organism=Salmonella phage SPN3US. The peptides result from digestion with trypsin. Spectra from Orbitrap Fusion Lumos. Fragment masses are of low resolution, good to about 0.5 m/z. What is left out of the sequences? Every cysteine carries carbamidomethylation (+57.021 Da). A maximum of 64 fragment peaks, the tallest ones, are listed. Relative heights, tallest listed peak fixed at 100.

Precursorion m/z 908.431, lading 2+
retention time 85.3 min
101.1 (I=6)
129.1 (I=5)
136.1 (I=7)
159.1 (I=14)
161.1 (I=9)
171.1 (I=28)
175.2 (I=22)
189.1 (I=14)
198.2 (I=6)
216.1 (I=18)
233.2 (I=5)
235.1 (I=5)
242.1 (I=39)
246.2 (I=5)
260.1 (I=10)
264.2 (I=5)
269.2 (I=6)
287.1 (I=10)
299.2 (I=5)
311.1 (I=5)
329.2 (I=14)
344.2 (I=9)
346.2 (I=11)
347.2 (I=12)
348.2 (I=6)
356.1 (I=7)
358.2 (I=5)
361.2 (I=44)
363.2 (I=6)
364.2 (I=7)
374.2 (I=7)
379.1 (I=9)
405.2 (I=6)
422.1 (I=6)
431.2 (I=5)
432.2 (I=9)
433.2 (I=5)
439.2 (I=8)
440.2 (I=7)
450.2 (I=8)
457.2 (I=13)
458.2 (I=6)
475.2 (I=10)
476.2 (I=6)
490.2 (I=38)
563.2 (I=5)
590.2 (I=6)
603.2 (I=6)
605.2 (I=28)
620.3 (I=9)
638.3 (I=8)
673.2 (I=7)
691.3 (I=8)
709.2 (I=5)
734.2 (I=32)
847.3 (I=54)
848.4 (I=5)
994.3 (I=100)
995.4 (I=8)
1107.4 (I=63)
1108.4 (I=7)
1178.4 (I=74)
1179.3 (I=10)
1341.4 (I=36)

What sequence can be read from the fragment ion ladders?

Precursor: m/z 908.431; charge: 2+; neutral mass: 1814.847 Da.

y-ion ladder, read starting at the C-terminus, from H2O plus a proton (19.018):
y1 175.2: +156.2 = R
y2 361.2: +186.0 = W
y3 490.2: +129.0 = E
y4 605.2: +115.0 = D
y5 734.2: +129.0 = E
y6 847.3: +113.1 = L/I
y7 994.3: +147.0 = F
y8 1107.4: +113.1 = L/I
y9 1178.4: +71.0 = A
y10 1341.4: +163.0 = Y
What remains between the final y ion and the whole peptide (MH+)? 474.5 = a gap, left open

With a proton (1.007) as the starting point, the b ladder from the N-terminus reads:
b2 189.1: +188.1 = a gap (could be G + M, or S + T, in either order)
b3 260.1: +71.0 = A
b4 347.2: +87.1 = S
b5 475.2: +128.0 = K/Q
b6 638.3: +163.1 = Y
b7 709.2: +70.9 = A

These singly charged ions give only part of the sequence: [188.1]AS(K/Q)YALFLEDEWR. Any L could be I.

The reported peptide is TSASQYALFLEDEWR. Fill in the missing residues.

- TS: calculated 188.080, observed 188.1
Whole peptide: calculated 1814.848 Da, measured 1814.847.

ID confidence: 99%
Peaks accounted for: 136.1 Imm-Y; 159.1 Imm-W; 161.1 a(2); 171.1 b(2)-H2O; 175.2 y(1); 189.1 b(2); 242.1 b(3)-H2O; 260.1 b(3); 329.2 b(4)-H2O; 344.2 y(2)-NH3; 347.2 b(4); 361.2 y(2); 457.2 b(5)-H2O; 475.2 b(5); 490.2 y(3); 605.2 y(4); 620.3 b(6)-H2O; 638.3 b(6); 691.3 b(7)-H2O; 709.2 b(7); 734.2 y(5); 847.3 y(6); 848.4 y(6) iso1; 994.3 y(7); 995.4 y(7) iso1; 1107.4 y(8); 1108.4 y(8) iso1; 1178.4 y(9); 1179.3 y(9) iso1; 1341.4 y(10)